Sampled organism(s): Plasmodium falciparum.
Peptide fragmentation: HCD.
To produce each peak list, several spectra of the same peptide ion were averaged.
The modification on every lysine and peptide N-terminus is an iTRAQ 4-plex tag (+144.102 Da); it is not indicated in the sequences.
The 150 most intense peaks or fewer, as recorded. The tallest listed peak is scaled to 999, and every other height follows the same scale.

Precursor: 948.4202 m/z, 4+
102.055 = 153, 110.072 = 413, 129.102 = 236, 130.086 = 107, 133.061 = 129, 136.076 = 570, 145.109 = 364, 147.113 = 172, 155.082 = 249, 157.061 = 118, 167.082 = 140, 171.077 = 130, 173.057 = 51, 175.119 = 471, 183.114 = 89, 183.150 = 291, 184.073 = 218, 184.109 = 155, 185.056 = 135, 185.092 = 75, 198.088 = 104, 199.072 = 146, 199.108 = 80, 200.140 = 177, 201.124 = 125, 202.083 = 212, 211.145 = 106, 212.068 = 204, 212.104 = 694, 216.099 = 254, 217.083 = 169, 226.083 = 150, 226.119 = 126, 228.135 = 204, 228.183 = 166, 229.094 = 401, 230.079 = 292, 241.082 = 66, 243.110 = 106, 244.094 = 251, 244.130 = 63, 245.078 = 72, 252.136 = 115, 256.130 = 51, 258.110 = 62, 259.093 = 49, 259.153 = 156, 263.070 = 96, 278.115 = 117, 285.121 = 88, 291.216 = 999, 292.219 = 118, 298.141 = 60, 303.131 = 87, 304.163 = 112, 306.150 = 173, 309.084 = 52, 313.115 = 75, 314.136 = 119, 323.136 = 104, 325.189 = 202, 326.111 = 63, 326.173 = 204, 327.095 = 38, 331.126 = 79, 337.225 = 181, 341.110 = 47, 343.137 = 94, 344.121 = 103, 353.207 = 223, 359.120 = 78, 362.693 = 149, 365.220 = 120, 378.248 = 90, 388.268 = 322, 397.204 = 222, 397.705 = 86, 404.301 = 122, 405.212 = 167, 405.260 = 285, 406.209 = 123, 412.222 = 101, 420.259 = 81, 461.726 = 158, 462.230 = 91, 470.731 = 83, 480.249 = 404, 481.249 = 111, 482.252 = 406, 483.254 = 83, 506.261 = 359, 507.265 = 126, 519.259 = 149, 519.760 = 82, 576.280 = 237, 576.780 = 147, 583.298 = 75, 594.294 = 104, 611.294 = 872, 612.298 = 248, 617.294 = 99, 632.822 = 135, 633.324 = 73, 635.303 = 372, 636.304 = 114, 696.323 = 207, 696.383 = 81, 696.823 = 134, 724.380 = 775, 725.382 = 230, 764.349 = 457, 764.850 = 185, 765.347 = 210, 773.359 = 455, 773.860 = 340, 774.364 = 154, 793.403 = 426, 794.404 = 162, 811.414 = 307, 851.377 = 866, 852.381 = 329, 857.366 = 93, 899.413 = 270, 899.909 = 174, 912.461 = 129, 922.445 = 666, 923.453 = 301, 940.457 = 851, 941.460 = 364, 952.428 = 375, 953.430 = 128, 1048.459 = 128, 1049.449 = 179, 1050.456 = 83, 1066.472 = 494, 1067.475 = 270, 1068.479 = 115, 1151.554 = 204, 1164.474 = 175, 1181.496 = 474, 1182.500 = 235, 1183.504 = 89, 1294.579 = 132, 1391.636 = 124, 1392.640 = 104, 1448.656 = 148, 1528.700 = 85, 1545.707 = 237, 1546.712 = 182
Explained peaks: E immonium 102.055 | H immonium 110.072 | cleaved tag 145.109 | int(PG) 155.082 | y1 175.119 | int(LS-H2O) 183.114 | int(PL-CO) 183.150 | int(SN-H2O) 184.073 | int(PN-CO) 184.109 | int(NT-H2O) 198.088 | int(SE-H2O) 199.072 | int(TP) 199.108 | int(NL-CO) 200.140 | int(LS) 201.124 | int(SN) 202.083 | int(PL) 211.145 | int(PN) 212.104 | int(NT) 216.099 | int(SE) 217.083 | int(NL) 228.135 | int(DN) 230.079 | int(EE-H2O) 241.082 | int(DQ) 244.094 | int(PGP) 252.136 | int(TPG) 256.130 | int(EE) 259.093 | int(DM(+15.99)) 263.070 | int(SNT-H2O) 285.121 | int(SNT) 303.131 | y2 304.163 | b4^2 306.150 | int(SDQ-H2O) 313.115 | int(SEP) 314.136 | int(PNL) 325.189 | int(PLD) 326.173 | int(SDQ) 331.126 | b2 353.207 | int(DQD) 359.120 | b5^2 362.693 | int(PGPL) 365.220 | b6-H2O^2 397.204 | b6-H2O^2 13C 397.705 | y3 405.212 | b6^2 406.209 | int(PNLS) 412.222 | b7-H2O^2 461.726 | b7-H2O^2 13C 462.230 | b7^2 470.731 | int(PGPLD) 480.249 | int(PGPLD) 13C 481.249 | b3 482.252 | b3 13C 483.254 | y4 506.261 | y4 13C 507.265 | b8^2 519.259 | b8^2 13C 519.760 | b9^2 576.280 | b9^2 13C 576.780 | a4 583.298 | int(PGPLDN) 594.294 | b4 611.294 | b4 13C 612.298 | y5-H2O 617.294 | b10^2 632.822 | b10^2 13C 633.324 | y5 635.303 | y5 13C 636.304 | y12^2 696.323 | a5 696.383 | y12^2 13C 696.823 | b5 724.380 | b5 13C 725.382 | y6 764.349 | y6 13C 765.347 | y14^2 773.359 | y14^2 13C 773.860 | y14^2 13C2 774.364 | b6-H2O 793.403 | b6-H2O 13C 794.404 | b6 811.414 | y7 851.377 | y7 13C 852.381 | a7 912.461 | b7-H2O 922.445 | b7-H2O 13C 923.453 | b7 940.457 | b7 13C 941.460 | y8 952.428 | y8 13C 953.430 | y9-H2O 1048.459 | y9-NH3 1049.449 | y9-NH3 13C 1050.456 | y9 1066.472 | y9 13C 1067.475 | y9 13C2 1068.479 | b9 1151.554 | y10-NH3 1164.474 | y10 1181.496 | y10 13C 1182.500 | y10 13C2 1183.504 | y11 1294.579 | y12 1391.636 | y12 13C 1392.640 | y13 1448.656 | y14-NH3 1528.700 | y14 1545.707 | y14 13C 1546.712
Leading candidate: AHEELSEPNLSSDQDM(+15.99)SNTPGPLDNTSEETTER
How sure: firm, 99%
Mods: oxidation on M16
Molecular formula: C149[13C]3H240N43[15N]O67S
Bonds covered: 23 of 32
Order not shown by the fragments: A1-H2, S11-T19